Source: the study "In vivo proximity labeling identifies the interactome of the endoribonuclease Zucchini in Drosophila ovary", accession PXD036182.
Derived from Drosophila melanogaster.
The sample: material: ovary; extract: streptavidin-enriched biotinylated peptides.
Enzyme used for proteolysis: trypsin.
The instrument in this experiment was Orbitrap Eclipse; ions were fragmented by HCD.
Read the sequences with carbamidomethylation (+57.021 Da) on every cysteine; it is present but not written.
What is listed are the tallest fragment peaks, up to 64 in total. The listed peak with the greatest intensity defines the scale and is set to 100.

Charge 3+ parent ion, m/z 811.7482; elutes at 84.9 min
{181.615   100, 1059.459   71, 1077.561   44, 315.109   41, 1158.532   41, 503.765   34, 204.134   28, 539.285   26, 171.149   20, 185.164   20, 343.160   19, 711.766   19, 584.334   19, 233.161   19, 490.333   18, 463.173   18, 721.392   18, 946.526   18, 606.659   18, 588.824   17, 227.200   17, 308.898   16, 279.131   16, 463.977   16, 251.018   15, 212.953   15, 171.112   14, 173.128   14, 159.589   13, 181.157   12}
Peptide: TPIMSTYLVAVVVGEYDYVEGK (0.60)
Explained peaks:
{181.615   100 ?, 1059.459   71 y9+, 1077.561   44 b10+, 315.109   41 ?, 1158.532   41 y10+, 503.765   34 ?, 204.134   28 y2+, 539.285   26 ?, 171.149   20 ?, 185.164   20 ?, 343.160   19 ?, 711.766   19 ?, 584.334   19 ?, 233.161   19 ?, 490.333   18 ?, 463.173   18 ?, 721.392   18 ?, 946.526   18 ?, 606.659   18 ?, 588.824   17 ?, 227.200   17 ?, 308.898   16 ?, 279.131   16 ?, 463.977   16 ?, 251.018   15 ?, 212.953   15 ?, 171.112   14 a2+, 173.128   14 ?, 159.589   13 ?, 181.157   12 ?}